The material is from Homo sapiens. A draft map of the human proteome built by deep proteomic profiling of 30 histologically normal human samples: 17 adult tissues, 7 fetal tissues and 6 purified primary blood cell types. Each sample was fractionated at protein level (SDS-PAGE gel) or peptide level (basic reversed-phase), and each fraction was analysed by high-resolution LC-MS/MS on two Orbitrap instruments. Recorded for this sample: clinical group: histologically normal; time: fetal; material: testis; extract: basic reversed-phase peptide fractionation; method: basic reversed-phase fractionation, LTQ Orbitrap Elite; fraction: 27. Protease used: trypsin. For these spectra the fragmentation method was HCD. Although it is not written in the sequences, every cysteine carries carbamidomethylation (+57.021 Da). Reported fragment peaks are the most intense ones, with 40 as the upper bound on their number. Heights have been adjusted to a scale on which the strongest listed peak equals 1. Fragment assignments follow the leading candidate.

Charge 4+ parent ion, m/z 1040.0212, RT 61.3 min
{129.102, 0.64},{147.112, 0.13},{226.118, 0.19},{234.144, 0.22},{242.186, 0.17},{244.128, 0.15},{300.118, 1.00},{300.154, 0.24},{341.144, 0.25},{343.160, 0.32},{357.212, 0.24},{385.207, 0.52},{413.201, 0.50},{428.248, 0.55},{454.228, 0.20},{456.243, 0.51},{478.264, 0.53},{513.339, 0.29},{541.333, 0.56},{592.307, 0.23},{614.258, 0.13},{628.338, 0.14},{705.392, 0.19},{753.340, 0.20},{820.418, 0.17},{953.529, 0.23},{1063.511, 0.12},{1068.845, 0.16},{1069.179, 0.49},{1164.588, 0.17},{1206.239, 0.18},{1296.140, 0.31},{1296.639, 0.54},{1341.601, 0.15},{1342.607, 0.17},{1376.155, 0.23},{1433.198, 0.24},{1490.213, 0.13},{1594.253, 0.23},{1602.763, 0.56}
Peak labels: y1 (147.11) | y2 (234.14) | y4 (478.26) | y5 (592.31) | y6 (705.39) | y7 (820.42) | y10 (1164.59) | y22(2+) (1296.14) | y23(2+) (1376.16) | y25(2+) (1490.21) | y27(2+) (1602.76) | y27(3+) (1068.85) | y31(3+) (1206.24) | b2 (242.19) | b3 (357.21) | b4 (428.25) | b5 (541.33) | b9 (953.53) | y1-18 (129.10) | y27-17(2+) (1594.25) | a5 (513.34) | internal PQ (226.12) | internal KD (244.13) | internal PSD (300.12) | internal DAL (300.15) | internal PQD (341.14) | internal DIN (343.16) | internal LPSD (413.20) | internal DLPQ (454.23) | internal PQDLC (614.26) | y27(3+) isotope (1069.18) | y22(2+) isotope (1296.64)
Best match: IKDALPSDLPQDLCPLYRPGEWEDLASEKDINPFSK (0.90)
Modifications: only the fixed ones; Chemical formula: C186H286N46O60S; Theoretical neutral mass: 4156.0463 Da; Error: +2.3 ppm; Explained intensity: 83%; Cleavages seen: 15 of 35; Protein match: Nuclear receptor coactivator 7 (NCOA7, Q8NI08); Residues: 289-324; Taxon: Homo sapiens; Measured neutral mass: 4156.056 Da